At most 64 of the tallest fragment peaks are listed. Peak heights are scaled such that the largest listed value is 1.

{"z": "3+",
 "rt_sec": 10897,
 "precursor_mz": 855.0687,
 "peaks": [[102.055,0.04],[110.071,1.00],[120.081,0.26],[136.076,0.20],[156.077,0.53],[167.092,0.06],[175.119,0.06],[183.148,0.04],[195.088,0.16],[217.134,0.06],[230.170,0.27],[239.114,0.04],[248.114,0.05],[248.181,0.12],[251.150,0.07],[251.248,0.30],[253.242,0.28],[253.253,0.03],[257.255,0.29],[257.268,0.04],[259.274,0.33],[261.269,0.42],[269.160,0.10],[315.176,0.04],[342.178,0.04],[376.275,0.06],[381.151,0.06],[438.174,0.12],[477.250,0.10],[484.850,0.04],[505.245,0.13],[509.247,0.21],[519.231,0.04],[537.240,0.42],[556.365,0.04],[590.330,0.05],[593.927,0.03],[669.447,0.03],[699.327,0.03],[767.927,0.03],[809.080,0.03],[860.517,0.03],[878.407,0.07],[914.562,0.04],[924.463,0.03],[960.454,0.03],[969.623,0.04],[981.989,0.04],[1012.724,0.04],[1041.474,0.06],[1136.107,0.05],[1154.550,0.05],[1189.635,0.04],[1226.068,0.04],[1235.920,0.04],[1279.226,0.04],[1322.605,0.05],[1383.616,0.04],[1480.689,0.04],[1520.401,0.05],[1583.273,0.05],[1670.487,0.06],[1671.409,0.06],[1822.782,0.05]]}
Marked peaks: y1 +H 156.08; y2 +L 269.16; b2 +HG 195.09; b4 +AD 381.15; b5 +G 438.17; b6 +V 537.24; b9 +PPF 878.41; b10 +Y 1041.47; b11 +I 1154.55; y2-H2O 251.15; b3-H2O 248.11; b6-H2O 519.23; a2 167.09; a6 509.25; internal-HT 239.11; internal-PPF 342.18; internal-PPFY 505.25; H immonium 110.07; F immonium 120.08; Y immonium 136.08
Putative peptide: HGADGVPPFYIHTMSTFTGFMLH - probable
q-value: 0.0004
Precursor neutral mass: 2562.184 Da
Residues whose order the peaks leave open: H1-G2, A3-D4, P7-F9, H12-M21

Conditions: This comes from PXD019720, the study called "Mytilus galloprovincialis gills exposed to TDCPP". Organism: Mytilus galloprovincialis. The protease here was trypsin. Measurements were performed with LTQ Orbitrap Elite as the instrument.